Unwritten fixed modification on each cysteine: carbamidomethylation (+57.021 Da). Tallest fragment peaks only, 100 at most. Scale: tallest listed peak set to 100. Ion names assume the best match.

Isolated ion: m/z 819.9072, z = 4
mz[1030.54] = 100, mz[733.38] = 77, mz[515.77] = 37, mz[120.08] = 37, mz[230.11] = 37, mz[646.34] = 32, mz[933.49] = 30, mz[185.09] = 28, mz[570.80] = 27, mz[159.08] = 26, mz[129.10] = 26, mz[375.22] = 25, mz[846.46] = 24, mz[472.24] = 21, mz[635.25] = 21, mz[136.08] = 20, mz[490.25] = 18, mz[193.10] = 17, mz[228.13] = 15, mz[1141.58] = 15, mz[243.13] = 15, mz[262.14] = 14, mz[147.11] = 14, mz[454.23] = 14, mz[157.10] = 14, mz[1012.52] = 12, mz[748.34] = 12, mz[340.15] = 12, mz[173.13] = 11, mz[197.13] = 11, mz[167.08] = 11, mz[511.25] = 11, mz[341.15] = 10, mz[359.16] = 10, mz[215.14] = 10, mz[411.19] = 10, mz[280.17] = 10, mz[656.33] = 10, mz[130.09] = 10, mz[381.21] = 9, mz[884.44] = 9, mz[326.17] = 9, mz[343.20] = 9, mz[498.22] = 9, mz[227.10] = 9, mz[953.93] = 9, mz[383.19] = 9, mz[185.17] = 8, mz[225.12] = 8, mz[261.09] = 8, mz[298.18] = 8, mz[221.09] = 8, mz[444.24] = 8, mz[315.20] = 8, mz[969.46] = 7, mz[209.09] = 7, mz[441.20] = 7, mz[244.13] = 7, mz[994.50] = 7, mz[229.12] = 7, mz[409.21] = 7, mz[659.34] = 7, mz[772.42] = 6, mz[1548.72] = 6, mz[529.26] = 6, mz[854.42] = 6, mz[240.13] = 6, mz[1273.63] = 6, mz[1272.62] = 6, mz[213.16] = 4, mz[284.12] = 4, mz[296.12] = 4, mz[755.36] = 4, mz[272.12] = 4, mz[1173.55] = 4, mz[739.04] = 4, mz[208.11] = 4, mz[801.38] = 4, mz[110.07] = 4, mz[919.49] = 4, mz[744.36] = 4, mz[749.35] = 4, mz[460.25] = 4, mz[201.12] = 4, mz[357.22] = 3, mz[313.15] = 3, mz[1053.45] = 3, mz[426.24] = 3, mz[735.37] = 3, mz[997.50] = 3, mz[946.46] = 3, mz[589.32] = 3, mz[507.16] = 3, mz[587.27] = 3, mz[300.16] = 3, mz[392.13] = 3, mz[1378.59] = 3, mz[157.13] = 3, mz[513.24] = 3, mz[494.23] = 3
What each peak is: 1030.54: y10; 733.38: y7; 515.77: y10(2+); 120.08: Imm-F; 230.11: b3; 646.34: y6; 933.49: y9; 185.09: int. PS; 570.80: y11-H2O(2+); 159.08: b2; 129.10: y1-H2O; 375.22: y3; 846.46: y8; 472.24: b5; 490.25: y4; 228.13: int. VQ; 1141.58: y11-NH3; 243.13: int. LE; 262.14: y2; 147.11: y1; 454.23: b5-H2O; 157.10: int. GV; 173.13: int. SI-CO; 167.08: int. PS-H2O; 511.25: b6-H2O; 359.16: int. SGVD; 215.14: int. LE-CO; 280.17: int. PSI-H2O; 130.09: y1-NH3; 884.44: y24(3+); 326.17: int. PEV; 343.20: b4; 498.22: int. PEVDG; 227.10: int. PE; 953.93: b18(2+); 383.19: int. GPEV; 185.17: int. LV-CO; 225.12: int. LE-H2O; 261.09: int. ME; 298.18: int. PSI; 444.24: a5; 315.20: a4; 969.46: b10; 209.09: int. PE-H2O; 441.20: int. PEVD; 244.13: y2-H2O; 229.12: int. EV; 529.26: b6; 1273.63: b13 iso1; 1272.62: b13; 213.16: int. LV; 284.12: int. EGP; 755.36: b8; 272.12: int. VDG; 1173.55: b12; 201.12: int. SI; 357.22: y3-H2O; 313.15: int. QPS; 426.24: int. QPSI; 589.32: y5; 507.16: int. DMME; 300.16: int. LEG; 392.13: int. MME
Top candidate: TGALEGPEVDGFVKDMMELVQPSISGVDLDK - almost certain, 99%
Mods: none
Calculated mass: 3275.5941 Da
Error: +1.7 ppm
Share of listed intensity explained: 78%
From protein: Secretagogin (SCGN, O76038)
Species: Homo sapiens
Order not shown by the fragments: T1-G2, V9-D10, G11-F12, K14-E18, L19-Q21

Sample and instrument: Sample organism: Homo sapiens. Protease for the digest: trypsin. Fragmentation mode: HCD.